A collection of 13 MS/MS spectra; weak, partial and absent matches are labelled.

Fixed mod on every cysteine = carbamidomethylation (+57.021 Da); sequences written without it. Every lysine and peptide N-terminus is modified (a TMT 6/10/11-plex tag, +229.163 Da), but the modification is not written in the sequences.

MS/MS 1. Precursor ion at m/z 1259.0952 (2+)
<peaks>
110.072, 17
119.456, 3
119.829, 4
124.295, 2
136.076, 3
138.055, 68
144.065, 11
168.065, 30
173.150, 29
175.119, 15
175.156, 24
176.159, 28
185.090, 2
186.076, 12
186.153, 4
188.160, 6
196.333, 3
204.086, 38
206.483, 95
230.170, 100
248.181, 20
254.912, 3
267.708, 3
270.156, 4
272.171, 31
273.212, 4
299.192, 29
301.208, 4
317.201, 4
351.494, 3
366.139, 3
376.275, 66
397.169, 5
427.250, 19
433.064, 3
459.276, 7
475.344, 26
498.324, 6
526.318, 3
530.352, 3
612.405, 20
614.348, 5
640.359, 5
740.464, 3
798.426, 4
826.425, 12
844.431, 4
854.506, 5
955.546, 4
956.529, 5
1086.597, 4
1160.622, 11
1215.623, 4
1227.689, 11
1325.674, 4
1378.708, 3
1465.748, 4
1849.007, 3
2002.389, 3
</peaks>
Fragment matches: 376.275 = y1; 475.344 = y2; 612.405 = y3; 740.464 = y4; 854.506 = y5; 955.546 = y6; 1086.597 = y7; 1215.623 = y8; 1378.708 = y9; 1465.748 = y10; 397.169 = b1; 427.250 = b2-H3PO4; 526.318 = b3-H3PO4; 640.359 = b4-H3PO4; 826.425 = b6-H3PO4; 110.072 = immonium H; 136.076 = immonium Y; 230.170 = tag ion
Assignment: S[Phospho]QVNGEAGSYEMTNQHVK
Confidence in the match: almost certain, 99%
Modified residues: phosphorylation on S1; Precursor mass error: -0.6 ppm; Measured neutral mass: 2516.176 Da; Order not shown by the fragments: Q2-G8

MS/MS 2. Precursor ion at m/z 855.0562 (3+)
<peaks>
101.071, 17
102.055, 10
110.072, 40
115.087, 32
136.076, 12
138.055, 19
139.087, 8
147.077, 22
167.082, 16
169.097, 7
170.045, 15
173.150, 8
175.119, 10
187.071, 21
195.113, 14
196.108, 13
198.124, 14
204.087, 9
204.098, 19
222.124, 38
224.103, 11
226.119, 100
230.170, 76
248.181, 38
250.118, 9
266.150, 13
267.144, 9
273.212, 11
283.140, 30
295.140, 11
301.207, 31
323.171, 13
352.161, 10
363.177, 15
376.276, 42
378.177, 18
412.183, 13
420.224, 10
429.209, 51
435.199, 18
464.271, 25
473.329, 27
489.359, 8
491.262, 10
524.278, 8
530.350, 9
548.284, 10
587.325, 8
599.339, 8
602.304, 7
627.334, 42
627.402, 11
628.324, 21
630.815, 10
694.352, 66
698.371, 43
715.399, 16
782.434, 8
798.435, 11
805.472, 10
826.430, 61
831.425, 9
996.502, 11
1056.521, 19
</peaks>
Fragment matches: 147.077 = y1; 204.098 = y2; 429.209 = y4; 694.352 = y7; 1056.521 = y10; 301.207 = b1; 464.271 = b2; 627.334 = b3; 698.371 = b4; 826.430 = b5; 187.071 = y2-NH3; 412.183 = y4-NH3; 996.502 = b7-H3PO4; 273.212 = a1; 599.339 = a3; 798.435 = a5; 266.150 = int PPA; 283.140 = int PQG; 363.177 = int PQH; 491.262 = int PPAPQ; 548.284 = int PPAPQG; 628.324 = int PQHPPA; 101.071 = immonium Q; 110.072 = immonium H; 136.076 = immonium Y; 230.170 = tag ion
Assignment: AYYAQTS[Phospho]PQGMPQHPPAPQGQ
Confidence in the match: more likely than not, 80%
Also possible: AYYAQT[Phospho]SPQGMPQHPPAPQGQ (less likely, 15%)
Measured neutral mass: 2562.147 Da

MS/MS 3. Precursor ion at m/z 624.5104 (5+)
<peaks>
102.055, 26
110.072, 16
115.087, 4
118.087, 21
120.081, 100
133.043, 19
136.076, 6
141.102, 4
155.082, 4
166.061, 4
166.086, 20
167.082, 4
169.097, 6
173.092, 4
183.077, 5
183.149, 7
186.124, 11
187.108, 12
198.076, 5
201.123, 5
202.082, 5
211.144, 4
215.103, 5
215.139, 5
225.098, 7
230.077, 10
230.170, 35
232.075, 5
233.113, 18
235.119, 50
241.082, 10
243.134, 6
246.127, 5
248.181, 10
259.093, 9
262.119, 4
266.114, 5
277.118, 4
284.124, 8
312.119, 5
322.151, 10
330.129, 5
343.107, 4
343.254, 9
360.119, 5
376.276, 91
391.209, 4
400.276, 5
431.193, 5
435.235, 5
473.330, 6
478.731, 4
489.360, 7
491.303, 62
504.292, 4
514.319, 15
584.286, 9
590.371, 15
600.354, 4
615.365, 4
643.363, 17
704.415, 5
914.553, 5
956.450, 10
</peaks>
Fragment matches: nothing assigned
Assignment: none found
Measured neutral mass: 3117.516 Da

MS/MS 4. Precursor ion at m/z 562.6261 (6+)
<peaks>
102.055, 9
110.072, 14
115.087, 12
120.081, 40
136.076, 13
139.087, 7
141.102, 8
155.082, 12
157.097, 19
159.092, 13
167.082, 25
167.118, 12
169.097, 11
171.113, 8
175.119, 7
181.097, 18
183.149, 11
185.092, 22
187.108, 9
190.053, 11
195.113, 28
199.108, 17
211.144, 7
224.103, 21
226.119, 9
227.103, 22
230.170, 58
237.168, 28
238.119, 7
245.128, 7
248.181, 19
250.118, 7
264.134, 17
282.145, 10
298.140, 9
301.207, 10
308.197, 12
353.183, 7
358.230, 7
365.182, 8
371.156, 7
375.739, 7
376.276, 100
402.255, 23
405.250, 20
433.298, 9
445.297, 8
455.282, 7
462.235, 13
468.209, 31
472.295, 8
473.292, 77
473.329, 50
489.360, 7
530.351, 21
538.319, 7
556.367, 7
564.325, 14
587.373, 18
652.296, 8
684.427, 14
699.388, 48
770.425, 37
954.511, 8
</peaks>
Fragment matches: nothing assigned
Assignment: none found
Measured neutral mass: 3369.713 Da

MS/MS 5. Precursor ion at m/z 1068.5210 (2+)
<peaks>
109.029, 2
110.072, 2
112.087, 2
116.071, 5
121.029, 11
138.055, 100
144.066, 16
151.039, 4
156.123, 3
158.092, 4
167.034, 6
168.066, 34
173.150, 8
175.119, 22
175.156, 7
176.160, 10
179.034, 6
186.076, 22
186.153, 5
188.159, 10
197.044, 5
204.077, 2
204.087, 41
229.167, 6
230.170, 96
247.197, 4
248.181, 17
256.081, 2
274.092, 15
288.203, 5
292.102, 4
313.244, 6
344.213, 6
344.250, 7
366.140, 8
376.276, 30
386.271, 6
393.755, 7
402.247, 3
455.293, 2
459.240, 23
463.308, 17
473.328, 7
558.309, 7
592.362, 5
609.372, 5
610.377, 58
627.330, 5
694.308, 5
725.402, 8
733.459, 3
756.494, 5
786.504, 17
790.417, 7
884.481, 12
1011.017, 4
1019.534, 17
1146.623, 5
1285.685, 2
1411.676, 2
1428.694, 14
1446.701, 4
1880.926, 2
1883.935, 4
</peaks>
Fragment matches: 376.276 = y1; 463.308 = y2; 610.377 = y3; 725.402 = y4; 344.213 = b1; 459.240 = b2; 558.309 = b3; 592.362 = y3-H2O; 790.417 = y12-H3PO4^2; 627.330 = b4-H3PO4; 1428.694 = b11-H3PO4; 1019.534 = precursor-H3PO4^2; 112.087 = immonium R-NH3; 230.170 = tag ion
Assignment: NDVS[Phospho]RENSTVDFSK
Confidence in the match: more likely than not, 70%
Also possible: NDVSRENS[Phospho]TVDFSK (less likely, 20%); NDVSRENST[Phospho]VDFSK (less likely, 10%)
Measured neutral mass: 2135.027 Da

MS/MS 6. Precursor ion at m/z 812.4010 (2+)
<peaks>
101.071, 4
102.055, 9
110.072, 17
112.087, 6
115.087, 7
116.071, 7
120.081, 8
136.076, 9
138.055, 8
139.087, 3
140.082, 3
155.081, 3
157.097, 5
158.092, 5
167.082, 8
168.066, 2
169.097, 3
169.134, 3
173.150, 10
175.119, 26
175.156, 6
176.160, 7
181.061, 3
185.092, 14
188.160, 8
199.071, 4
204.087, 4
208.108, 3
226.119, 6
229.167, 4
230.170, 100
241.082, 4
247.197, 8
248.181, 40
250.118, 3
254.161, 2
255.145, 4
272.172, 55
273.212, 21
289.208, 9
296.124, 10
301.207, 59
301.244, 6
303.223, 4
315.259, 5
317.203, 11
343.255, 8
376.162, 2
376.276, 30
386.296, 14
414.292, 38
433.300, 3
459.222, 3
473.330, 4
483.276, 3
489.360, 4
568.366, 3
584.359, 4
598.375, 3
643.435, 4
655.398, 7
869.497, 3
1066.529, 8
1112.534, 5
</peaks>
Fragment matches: nothing assigned
Assignment: not identified
Measured neutral mass: 1622.787 Da

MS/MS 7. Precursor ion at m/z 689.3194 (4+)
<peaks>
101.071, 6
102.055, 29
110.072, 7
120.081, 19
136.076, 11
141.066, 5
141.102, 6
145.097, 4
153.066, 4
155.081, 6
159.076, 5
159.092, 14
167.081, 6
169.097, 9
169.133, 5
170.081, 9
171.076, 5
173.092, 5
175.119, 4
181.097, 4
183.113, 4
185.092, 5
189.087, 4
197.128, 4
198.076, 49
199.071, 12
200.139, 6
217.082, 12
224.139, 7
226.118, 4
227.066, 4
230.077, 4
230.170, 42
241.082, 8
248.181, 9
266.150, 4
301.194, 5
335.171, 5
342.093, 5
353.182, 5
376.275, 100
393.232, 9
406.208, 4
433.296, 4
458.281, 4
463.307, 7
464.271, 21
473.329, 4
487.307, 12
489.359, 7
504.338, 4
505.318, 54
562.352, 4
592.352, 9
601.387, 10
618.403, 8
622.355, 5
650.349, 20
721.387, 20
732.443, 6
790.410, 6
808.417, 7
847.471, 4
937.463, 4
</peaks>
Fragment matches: nothing assigned
Assignment: unidentified
Measured neutral mass: 2753.248 Da

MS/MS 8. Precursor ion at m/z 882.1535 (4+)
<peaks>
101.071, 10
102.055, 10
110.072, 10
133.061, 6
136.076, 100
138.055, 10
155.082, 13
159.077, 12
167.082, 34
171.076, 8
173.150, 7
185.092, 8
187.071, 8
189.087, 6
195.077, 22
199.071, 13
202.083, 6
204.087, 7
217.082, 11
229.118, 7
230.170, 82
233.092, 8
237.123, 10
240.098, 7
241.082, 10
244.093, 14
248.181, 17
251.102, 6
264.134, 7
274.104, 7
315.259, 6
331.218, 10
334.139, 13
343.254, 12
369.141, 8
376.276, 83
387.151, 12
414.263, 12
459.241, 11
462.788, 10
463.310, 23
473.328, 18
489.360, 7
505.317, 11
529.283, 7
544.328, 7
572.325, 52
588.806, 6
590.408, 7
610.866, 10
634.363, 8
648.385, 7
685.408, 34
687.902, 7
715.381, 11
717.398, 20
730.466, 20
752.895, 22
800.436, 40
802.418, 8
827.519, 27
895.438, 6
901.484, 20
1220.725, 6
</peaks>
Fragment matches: nothing assigned
Assignment: no confident match
Measured neutral mass: 3524.585 Da

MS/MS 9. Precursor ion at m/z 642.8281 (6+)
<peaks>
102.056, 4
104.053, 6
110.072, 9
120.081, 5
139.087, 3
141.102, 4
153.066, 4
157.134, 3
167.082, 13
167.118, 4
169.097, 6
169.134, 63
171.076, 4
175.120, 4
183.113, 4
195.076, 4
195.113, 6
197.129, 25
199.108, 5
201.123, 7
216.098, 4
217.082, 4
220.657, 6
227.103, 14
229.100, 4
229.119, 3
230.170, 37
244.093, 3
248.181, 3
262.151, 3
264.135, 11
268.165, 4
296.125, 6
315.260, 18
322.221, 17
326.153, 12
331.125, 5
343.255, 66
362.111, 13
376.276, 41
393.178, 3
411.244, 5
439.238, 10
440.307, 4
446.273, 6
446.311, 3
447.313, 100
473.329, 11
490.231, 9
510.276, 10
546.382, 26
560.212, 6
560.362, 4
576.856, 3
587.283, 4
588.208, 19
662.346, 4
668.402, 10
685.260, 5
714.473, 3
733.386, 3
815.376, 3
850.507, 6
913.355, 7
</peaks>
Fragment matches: nothing assigned
Assignment: unassigned
Measured neutral mass: 3850.925 Da

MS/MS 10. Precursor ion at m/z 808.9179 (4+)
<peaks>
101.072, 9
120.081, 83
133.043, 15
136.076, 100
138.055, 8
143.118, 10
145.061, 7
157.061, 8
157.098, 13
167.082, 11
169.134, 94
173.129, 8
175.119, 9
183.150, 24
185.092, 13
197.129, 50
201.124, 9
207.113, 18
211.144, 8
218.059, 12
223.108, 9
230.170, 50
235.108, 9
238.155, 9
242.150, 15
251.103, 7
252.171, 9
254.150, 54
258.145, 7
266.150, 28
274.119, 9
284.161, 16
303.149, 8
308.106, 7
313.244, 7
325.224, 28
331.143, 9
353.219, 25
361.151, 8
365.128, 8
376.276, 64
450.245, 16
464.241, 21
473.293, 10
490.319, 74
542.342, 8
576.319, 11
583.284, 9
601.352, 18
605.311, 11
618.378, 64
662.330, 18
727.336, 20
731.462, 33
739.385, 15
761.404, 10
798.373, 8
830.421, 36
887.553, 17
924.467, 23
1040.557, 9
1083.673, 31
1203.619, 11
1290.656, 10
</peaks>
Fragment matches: nothing assigned
Assignment: unidentified
Measured neutral mass: 3231.642 Da

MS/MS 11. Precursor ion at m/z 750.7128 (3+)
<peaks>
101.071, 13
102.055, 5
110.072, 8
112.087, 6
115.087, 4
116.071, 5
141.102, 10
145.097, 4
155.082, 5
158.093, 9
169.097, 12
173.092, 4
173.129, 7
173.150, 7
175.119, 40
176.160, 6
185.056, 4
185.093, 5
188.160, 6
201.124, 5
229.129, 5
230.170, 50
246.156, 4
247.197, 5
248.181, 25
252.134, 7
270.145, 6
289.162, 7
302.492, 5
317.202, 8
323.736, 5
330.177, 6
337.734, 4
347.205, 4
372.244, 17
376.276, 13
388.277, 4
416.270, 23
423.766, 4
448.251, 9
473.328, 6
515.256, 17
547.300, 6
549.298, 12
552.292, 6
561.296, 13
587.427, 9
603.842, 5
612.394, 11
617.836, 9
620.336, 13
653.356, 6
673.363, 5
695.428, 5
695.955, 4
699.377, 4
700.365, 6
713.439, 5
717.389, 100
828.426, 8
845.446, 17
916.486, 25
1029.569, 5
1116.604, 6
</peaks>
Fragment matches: nothing assigned
Assignment: unassigned
Measured neutral mass: 2249.117 Da

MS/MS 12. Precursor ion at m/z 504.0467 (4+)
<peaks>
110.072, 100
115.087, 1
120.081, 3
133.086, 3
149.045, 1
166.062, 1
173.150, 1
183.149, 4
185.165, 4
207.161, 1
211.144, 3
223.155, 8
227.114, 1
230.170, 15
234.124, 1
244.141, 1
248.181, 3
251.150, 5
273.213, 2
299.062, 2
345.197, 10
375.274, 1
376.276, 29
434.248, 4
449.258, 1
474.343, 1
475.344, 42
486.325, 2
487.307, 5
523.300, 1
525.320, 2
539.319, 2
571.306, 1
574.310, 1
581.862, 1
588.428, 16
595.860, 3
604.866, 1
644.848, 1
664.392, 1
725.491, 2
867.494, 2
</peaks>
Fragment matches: 376.276 = y1; 475.344 = y2; 588.428 = y3; 725.491 = y4; 345.197 = b1; 644.848 = b9^2; 571.306 = b3-NH3; 867.494 = b6-H3PO4; 434.248 = b6-H3PO4^2; 539.319 = b8-H3PO4^2; 595.860 = b9-H3PO4^2; 664.392 = b10-H3PO4^2; 183.149 = int PL-CO; 211.144 = int PL; 223.155 = int LH-CO; 244.141 = int SR; 251.150 = int LH; 110.072 = immonium H; 230.170 = tag ion
Assignment: DSRPLS[Phospho]PILHIVK
Confidence in the match: highly likely, 95%
Modified residues: phosphorylation on S6; Precursor mass error: -0.6 ppm; Measured neutral mass: 2012.158 Da; Order not shown by the fragments: S2-L9

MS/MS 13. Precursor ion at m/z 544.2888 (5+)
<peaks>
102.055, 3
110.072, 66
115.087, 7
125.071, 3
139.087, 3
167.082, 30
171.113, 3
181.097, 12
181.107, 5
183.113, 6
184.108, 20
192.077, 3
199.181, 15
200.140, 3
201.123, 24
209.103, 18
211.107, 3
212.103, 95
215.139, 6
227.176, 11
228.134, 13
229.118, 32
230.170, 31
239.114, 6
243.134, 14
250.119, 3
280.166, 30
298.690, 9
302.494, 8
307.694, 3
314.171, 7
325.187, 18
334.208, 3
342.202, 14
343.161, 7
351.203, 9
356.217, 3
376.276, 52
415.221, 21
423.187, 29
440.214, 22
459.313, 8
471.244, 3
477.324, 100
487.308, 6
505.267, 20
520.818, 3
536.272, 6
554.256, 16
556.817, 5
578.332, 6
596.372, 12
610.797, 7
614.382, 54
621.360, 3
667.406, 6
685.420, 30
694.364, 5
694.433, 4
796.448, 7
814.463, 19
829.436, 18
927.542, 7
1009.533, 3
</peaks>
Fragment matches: nothing assigned
Assignment: no confident match
Measured neutral mass: 2716.408 Da

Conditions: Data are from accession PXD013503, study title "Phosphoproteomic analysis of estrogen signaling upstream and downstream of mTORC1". The biological source of the sample is Homo sapiens. Analysis was carried out on Q Exactive.